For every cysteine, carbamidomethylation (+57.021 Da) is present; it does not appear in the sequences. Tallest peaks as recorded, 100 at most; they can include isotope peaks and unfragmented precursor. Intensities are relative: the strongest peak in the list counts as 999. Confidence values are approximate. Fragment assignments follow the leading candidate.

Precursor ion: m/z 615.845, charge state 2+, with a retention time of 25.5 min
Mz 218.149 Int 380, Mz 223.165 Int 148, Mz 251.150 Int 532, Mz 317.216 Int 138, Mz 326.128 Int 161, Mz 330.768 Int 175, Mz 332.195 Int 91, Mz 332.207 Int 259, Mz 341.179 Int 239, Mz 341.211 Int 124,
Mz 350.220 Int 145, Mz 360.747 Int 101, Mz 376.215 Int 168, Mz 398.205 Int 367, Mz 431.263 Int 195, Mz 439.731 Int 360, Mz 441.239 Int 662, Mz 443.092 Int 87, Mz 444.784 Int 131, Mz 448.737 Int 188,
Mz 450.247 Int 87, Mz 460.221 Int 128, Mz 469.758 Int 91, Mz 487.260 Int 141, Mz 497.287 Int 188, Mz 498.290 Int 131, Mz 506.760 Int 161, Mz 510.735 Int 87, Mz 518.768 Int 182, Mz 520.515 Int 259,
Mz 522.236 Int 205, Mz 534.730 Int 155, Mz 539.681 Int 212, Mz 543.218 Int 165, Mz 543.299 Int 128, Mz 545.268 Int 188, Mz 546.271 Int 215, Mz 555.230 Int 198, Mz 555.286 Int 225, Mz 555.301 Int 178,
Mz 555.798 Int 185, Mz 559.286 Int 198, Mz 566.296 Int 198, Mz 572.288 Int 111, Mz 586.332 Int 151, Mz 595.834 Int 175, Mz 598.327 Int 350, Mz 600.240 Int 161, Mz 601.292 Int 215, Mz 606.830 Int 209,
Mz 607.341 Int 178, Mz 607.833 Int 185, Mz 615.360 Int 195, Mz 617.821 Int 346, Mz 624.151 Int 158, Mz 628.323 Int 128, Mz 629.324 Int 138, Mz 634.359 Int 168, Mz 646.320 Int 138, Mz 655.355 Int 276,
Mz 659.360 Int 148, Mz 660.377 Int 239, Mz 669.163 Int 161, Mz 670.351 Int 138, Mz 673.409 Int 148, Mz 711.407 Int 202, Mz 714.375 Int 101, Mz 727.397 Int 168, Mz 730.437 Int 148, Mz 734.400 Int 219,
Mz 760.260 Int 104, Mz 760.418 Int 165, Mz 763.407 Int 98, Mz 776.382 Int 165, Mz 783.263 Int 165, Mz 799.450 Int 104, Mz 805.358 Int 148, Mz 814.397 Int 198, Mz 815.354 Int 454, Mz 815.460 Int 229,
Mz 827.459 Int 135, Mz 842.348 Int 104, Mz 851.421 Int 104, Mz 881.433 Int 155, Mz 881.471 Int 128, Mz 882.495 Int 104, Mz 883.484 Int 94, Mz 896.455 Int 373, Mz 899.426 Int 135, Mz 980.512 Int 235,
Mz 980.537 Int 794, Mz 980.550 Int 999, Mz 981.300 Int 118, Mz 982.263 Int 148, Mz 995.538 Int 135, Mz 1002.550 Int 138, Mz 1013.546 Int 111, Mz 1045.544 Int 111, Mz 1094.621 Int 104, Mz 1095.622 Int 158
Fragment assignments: 218.149 y2 +AK | 317.216 y3 +V | 734.400 y8 | 881.471 y9 +F | 441.239 y9^2 | 980.537 y10 +V | 251.150 b2 +HL | 350.220 b3 +V | 497.287 b4 +F | 598.327 b5 +T | 655.355 b6 +G | 1013.546 b10 | 332.207 b3-H2O | 896.455 b9-H2O | 448.737 b9-H2O^2 | 995.538 b10-H2O | 606.830 precursor-H2O^2 | 498.290 b4 M+1
Proposed peptides:
1. HLVFTGATSVAK, probability 99%
PTMs: none; Elemental formula: C56H91N15O16; Bond coverage: 7 of 11; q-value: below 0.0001; Protein match: Probable coniferyl aldehyde dehydrogenase (calB, Q9A777); Measured neutral mass: 1229.675 Da; Peptide ends: one end was not made by the enzyme; Residues whose order the peaks leave open: H1-L2, A7-S9, A11-K12

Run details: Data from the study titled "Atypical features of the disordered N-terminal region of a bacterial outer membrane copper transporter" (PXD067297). The sample derives from Caulobacter vibrioides NA1000. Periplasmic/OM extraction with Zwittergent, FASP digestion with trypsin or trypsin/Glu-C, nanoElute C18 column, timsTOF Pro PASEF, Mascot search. Recorded for this sample: strain: NA1000; medium: PYE. Protein cleavage by trypsin. The mass spectrometer used for acquisition was timsTOF Pro.